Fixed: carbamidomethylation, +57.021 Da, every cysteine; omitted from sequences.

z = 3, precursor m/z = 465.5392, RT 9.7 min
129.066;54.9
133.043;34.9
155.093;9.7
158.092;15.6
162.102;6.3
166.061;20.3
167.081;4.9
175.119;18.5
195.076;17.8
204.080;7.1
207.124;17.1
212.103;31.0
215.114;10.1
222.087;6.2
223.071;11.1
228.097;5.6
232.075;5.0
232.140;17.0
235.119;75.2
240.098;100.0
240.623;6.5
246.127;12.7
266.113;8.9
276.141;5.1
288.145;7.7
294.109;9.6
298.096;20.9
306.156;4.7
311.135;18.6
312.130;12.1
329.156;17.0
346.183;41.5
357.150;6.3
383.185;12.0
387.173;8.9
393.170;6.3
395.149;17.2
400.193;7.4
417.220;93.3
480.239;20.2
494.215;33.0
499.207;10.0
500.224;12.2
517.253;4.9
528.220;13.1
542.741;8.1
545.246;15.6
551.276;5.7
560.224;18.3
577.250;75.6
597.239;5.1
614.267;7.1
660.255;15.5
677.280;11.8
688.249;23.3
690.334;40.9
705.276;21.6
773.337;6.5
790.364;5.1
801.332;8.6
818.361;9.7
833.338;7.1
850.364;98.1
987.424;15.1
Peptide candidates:
#1 [-18.0106]-EQAPHCICANGR (confidence 75%)
#2 none of these (confidence 25%)
Neutral mass: 1393.596 Da
Labelled peaks:
129.066;54.9 ?
133.043;34.9 immonium C(cam)
155.093;9.7 ?
158.092;15.6 y1-NH3
162.102;6.3 ?
166.061;20.3 ?
167.081;4.9 ?
175.119;18.5 y1
195.076;17.8 ?
204.080;7.1 internal CA-CO
207.124;17.1 internal PH-CO
212.103;31.0 a2
215.114;10.1 y2-NH3
222.087;6.2 b2-H2O
223.071;11.1 b2-NH3
228.097;5.6 ?
232.075;5.0 internal CA
232.140;17.0 y2
235.119;75.2 internal PH
240.098;100.0 b2
240.623;6.5 ?
246.127;12.7 ?
266.113;8.9 ?
276.141;5.1 ?
288.145;7.7 ?
294.109;9.6 b3-NH3
298.096;20.9 internal HC
306.156;4.7 internal APH
311.135;18.6 b3
312.130;12.1 ?
329.156;17.0 y3-NH3
346.183;41.5 y3
357.150;6.3 ?
383.185;12.0 ?
387.173;8.9 ?
393.170;6.3 ?
395.149;17.2 internal PHC
400.193;7.4 y4-NH3
417.220;93.3 y4
480.239;20.2 ?
494.215;33.0 y8++
499.207;10.0 ?
500.224;12.2 ?
517.253;4.9 a5
528.220;13.1 b5-NH3
542.741;8.1 y9++
545.246;15.6 b5
551.276;5.7 ?
560.224;18.3 y5-NH3
577.250;75.6 y5
597.239;5.1 ?
614.267;7.1 ?
660.255;15.5 ?
677.280;11.8 a6
688.249;23.3 b6-NH3
690.334;40.9 y6
705.276;21.6 b6
773.337;6.5 ?
790.364;5.1 a7
801.332;8.6 b7-NH3
818.361;9.7 b7
833.338;7.1 y7-NH3
850.364;98.1 y7
987.424;15.1 y8

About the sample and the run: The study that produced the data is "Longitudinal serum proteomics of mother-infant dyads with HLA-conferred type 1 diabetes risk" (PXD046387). The sample was sourced from Homo sapiens. Sample details: material: serum; clinical group: HLA-conferred type 1 diabetes risk. The digest was prepared with trypsin. Instrument: Q Exactive HF, HCD.